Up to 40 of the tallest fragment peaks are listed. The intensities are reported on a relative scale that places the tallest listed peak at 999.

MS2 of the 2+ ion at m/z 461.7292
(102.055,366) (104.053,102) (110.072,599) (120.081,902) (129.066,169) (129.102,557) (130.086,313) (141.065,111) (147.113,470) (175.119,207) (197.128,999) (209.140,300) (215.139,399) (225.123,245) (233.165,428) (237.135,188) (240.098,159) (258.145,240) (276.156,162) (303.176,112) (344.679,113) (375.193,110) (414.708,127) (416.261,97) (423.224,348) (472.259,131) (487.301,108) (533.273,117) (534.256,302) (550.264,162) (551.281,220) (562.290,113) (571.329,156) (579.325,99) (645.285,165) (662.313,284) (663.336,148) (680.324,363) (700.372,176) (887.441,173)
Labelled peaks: 102.055 [a1]; 120.081 [imm. F]; 129.102 [y1-18]; 130.086 [y1-17]; 147.113 [y1]; 215.139 [a2]; 225.123 [b2-18]; 258.145 [y2-18]; 276.156 [y2]; 423.224 [y3]; 533.273 [y4-18]; 534.256 [y4-17]; 551.281 [y4]; 662.313 [y5-18]; 680.324 [y5]
Sequences that fit:
1. ELEQFT(fo)K (very likely)
Calculated mass: 921.4444 Da
Mass error: -0.6 ppm
Backbone bonds with an ion: 5 of 6
Precursor neutral mass: 921.444 Da

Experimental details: The sample comes from Mus musculus. Sample details: genotype: wild type; material: heart; extract: integral membrane fraction (carbonate-extracted); time: adult. Digestion of the proteins employed trypsin.